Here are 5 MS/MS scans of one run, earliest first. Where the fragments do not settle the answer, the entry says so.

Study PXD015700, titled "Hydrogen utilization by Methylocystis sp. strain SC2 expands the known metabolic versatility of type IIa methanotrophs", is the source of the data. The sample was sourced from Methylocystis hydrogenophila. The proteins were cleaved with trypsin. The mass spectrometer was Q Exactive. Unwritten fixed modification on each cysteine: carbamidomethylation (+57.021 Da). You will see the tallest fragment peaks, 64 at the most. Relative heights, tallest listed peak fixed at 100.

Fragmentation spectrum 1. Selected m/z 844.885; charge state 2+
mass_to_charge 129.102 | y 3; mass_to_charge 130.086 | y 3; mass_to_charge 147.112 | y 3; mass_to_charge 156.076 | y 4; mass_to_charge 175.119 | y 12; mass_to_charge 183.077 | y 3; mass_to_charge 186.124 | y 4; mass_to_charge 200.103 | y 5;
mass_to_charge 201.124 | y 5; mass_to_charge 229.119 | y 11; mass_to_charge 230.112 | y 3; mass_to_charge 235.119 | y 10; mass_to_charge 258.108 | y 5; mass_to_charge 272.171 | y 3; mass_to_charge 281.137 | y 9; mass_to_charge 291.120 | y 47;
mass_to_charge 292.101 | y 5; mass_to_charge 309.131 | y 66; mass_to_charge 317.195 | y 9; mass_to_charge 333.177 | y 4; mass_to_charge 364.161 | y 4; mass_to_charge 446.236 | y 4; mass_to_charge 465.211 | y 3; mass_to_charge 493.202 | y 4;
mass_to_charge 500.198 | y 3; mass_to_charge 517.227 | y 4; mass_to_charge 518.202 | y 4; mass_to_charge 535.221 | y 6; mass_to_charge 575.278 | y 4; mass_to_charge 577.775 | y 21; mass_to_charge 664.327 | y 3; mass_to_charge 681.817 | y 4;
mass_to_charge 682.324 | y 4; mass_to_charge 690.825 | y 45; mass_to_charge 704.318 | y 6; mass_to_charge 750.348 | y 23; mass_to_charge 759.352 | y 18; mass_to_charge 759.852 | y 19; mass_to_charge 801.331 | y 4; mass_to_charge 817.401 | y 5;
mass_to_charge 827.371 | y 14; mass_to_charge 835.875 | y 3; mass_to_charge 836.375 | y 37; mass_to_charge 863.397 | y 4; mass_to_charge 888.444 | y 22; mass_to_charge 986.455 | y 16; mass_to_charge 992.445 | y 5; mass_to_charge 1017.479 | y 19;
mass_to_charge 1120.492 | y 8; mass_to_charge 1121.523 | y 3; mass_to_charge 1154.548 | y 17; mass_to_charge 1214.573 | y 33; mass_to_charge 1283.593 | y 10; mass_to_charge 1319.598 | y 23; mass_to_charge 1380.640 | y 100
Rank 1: not identified

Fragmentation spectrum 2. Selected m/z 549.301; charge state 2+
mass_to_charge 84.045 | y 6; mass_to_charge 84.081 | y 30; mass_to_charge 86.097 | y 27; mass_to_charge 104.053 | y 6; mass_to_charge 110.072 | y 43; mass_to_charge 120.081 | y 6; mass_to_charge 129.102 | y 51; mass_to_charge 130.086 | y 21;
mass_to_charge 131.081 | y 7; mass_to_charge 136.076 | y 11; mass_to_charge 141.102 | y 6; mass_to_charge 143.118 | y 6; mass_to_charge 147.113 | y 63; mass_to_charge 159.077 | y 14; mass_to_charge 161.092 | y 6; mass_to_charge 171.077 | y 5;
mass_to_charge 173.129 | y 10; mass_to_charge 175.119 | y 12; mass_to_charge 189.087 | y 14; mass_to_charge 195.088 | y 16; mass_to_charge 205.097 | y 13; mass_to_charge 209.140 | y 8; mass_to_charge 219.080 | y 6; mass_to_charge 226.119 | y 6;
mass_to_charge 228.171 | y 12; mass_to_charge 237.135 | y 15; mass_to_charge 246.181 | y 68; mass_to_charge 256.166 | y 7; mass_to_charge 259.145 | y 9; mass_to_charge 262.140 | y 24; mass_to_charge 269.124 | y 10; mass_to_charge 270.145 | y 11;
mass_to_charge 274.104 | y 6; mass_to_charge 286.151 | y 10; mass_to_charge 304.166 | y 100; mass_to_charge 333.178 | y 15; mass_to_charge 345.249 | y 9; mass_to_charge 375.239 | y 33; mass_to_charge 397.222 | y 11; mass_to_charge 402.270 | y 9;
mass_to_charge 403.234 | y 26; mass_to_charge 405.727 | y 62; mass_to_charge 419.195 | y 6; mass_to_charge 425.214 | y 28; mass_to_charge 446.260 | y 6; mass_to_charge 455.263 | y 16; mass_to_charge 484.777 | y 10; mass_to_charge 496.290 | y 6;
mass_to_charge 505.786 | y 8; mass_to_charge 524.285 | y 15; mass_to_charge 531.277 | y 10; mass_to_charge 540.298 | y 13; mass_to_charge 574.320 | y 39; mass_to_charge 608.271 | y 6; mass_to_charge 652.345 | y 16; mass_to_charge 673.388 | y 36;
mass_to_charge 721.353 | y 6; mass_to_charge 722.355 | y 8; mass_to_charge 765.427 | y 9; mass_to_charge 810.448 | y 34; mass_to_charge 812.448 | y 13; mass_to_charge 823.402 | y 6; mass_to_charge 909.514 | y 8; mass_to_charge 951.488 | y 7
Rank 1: no reliable match

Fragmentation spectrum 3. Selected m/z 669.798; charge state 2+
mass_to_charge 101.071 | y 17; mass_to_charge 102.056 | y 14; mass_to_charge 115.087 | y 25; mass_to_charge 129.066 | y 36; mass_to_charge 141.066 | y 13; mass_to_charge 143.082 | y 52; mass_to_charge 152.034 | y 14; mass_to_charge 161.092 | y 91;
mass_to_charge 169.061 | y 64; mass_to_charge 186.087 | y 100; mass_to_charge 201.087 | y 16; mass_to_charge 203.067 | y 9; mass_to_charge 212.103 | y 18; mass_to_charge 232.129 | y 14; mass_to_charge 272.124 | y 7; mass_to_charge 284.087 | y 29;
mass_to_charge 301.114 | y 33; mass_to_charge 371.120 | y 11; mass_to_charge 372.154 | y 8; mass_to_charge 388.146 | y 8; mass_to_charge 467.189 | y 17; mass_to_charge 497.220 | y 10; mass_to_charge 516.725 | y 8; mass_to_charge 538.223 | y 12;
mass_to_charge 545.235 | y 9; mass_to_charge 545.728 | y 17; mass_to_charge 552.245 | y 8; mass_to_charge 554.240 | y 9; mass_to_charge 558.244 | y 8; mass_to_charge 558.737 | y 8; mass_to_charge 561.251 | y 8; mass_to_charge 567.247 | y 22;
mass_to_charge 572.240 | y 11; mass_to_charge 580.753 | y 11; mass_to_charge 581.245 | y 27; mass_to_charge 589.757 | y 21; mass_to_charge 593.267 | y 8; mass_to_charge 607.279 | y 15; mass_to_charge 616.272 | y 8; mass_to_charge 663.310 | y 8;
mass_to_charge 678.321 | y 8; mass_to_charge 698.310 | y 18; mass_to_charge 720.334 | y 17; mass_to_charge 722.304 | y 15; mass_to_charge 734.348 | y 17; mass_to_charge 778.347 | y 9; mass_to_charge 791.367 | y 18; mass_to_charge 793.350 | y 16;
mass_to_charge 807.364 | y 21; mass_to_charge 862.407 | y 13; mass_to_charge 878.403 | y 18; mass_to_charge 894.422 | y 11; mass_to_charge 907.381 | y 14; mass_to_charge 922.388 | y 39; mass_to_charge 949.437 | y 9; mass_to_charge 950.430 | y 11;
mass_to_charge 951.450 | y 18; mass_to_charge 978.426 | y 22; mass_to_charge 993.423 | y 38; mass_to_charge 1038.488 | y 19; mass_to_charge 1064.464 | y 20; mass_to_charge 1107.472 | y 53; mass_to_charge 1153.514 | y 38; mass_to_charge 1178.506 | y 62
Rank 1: GQDSGPVHE(+14.02)GEAAA [55%]; else GQDSGPVHEGE(+14.02)AAA [20%]; else another sequence or form [25%]
Positional isomers that this scan does not fully resolve.
Marked peaks (first sequence):
mass_to_charge 101.071 | y 17 | annotation immonium Q; mass_to_charge 102.056 | y 14 | annotation immonium E; mass_to_charge 115.087 | y 25 | annotation ?; mass_to_charge 129.066 | y 36 | annotation ?; mass_to_charge 141.066 | y 13 | annotation ?; mass_to_charge 143.082 | y 52 | annotation y2-H2O; mass_to_charge 152.034 | y 14 | annotation ?; mass_to_charge 161.092 | y 91 | annotation y2;
mass_to_charge 169.061 | y 64 | annotation b2-NH3; mass_to_charge 186.087 | y 100 | annotation b2; mass_to_charge 201.087 | y 16 | annotation internal-E(+14.02)G; mass_to_charge 203.067 | y 9 | annotation internal-DS; mass_to_charge 212.103 | y 18 | annotation ?; mass_to_charge 232.129 | y 14 | annotation y3; mass_to_charge 272.124 | y 7 | annotation internal-EAA; mass_to_charge 284.087 | y 29 | annotation b3-NH3;
mass_to_charge 301.114 | y 33 | annotation b3; mass_to_charge 371.120 | y 11 | annotation b4-NH3; mass_to_charge 372.154 | y 8 | annotation ?; mass_to_charge 388.146 | y 8 | annotation b4; mass_to_charge 467.189 | y 17 | annotation internal-HE(+14.02)GE; mass_to_charge 497.220 | y 10 | annotation ?; mass_to_charge 516.725 | y 8 | annotation ?; mass_to_charge 538.223 | y 12 | annotation ?;
mass_to_charge 545.235 | y 9 | annotation b11-H2O^2; mass_to_charge 545.728 | y 17 | annotation b11-NH3^2; mass_to_charge 552.245 | y 8 | annotation ?; mass_to_charge 554.240 | y 9 | annotation b11^2; mass_to_charge 558.244 | y 8 | annotation ?; mass_to_charge 558.737 | y 8 | annotation ?; mass_to_charge 561.251 | y 8 | annotation y6; mass_to_charge 567.247 | y 22 | annotation ?;
mass_to_charge 572.240 | y 11 | annotation ?; mass_to_charge 580.753 | y 11 | annotation b12-H2O^2; mass_to_charge 581.245 | y 27 | annotation b12-NH3^2; mass_to_charge 589.757 | y 21 | annotation b12^2; mass_to_charge 593.267 | y 8 | annotation ?; mass_to_charge 607.279 | y 15 | annotation ?; mass_to_charge 616.272 | y 8 | annotation b13-H2O^2; mass_to_charge 663.310 | y 8 | annotation internal-PVHE(+14.02)GE;
mass_to_charge 678.321 | y 8 | annotation ?; mass_to_charge 698.310 | y 18 | annotation y7; mass_to_charge 720.334 | y 17 | annotation ?; mass_to_charge 722.304 | y 15 | annotation ?; mass_to_charge 734.348 | y 17 | annotation ?; mass_to_charge 778.347 | y 9 | annotation b8; mass_to_charge 791.367 | y 18 | annotation ?; mass_to_charge 793.350 | y 16 | annotation ?;
mass_to_charge 807.364 | y 21 | annotation ?; mass_to_charge 862.407 | y 13 | annotation ?; mass_to_charge 878.403 | y 18 | annotation ?; mass_to_charge 894.422 | y 11 | annotation ?; mass_to_charge 907.381 | y 14 | annotation ?; mass_to_charge 922.388 | y 39 | annotation ?; mass_to_charge 949.437 | y 9 | annotation ?; mass_to_charge 950.430 | y 11 | annotation a10;
mass_to_charge 951.450 | y 18 | annotation y10; mass_to_charge 978.426 | y 22 | annotation b10; mass_to_charge 993.423 | y 38 | annotation ?; mass_to_charge 1038.488 | y 19 | annotation y11; mass_to_charge 1064.464 | y 20 | annotation ?; mass_to_charge 1107.472 | y 53 | annotation b11; mass_to_charge 1153.514 | y 38 | annotation y12; mass_to_charge 1178.506 | y 62 | annotation b12

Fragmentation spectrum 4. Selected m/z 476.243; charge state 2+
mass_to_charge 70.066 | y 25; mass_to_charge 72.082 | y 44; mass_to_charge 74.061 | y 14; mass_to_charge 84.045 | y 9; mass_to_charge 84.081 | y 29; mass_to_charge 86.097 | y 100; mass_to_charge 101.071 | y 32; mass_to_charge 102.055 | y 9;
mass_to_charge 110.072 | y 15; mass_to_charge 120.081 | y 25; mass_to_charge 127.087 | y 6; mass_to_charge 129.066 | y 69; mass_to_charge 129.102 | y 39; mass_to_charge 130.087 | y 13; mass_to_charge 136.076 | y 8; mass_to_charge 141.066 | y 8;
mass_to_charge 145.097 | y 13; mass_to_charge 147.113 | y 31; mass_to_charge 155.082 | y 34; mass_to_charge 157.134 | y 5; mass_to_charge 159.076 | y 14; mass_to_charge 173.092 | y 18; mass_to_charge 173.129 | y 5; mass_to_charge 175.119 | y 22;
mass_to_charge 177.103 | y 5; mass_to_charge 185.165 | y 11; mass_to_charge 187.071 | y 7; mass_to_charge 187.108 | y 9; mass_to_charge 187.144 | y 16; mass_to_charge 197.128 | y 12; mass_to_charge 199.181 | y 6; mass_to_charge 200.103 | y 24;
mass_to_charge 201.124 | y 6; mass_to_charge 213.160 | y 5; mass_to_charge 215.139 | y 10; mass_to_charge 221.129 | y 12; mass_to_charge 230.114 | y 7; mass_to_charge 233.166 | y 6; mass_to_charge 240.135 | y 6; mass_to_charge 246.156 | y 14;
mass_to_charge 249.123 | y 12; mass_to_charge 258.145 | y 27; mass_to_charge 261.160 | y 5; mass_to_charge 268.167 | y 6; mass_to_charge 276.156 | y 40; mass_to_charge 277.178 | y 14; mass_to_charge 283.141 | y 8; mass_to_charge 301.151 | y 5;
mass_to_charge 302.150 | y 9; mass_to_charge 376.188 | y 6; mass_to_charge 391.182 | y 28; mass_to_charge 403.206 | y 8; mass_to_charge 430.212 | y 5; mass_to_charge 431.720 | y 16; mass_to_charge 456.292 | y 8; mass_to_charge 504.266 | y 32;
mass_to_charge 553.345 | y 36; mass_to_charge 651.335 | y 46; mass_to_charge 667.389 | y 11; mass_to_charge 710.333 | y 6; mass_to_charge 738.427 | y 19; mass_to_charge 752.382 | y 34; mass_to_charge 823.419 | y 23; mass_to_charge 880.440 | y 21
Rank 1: unidentified

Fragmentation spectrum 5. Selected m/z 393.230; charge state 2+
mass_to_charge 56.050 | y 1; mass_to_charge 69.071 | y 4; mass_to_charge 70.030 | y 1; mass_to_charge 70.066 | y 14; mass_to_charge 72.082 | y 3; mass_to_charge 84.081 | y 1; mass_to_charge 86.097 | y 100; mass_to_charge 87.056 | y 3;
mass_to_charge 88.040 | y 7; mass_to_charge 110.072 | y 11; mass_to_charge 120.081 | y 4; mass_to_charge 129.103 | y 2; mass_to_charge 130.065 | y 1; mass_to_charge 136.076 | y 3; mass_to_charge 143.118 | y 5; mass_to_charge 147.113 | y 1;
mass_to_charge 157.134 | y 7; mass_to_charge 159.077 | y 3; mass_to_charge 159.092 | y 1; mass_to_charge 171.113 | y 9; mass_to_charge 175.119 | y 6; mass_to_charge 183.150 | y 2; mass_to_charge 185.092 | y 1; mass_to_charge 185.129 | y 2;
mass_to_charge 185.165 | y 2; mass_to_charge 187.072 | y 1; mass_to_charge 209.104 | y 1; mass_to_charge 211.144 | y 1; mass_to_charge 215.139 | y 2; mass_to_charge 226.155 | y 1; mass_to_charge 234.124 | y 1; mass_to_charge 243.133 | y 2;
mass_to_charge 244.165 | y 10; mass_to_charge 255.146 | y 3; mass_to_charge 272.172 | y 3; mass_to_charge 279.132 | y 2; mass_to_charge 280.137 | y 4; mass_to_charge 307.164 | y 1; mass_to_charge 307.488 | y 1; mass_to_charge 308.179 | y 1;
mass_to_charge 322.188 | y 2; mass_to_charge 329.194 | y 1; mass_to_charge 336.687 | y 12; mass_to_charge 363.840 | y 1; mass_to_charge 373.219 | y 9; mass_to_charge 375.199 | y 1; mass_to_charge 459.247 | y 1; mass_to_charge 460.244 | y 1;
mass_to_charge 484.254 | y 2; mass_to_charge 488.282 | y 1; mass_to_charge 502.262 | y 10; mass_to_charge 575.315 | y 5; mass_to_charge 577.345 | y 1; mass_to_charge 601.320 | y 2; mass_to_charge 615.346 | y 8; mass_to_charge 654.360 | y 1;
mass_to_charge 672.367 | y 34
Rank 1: unidentified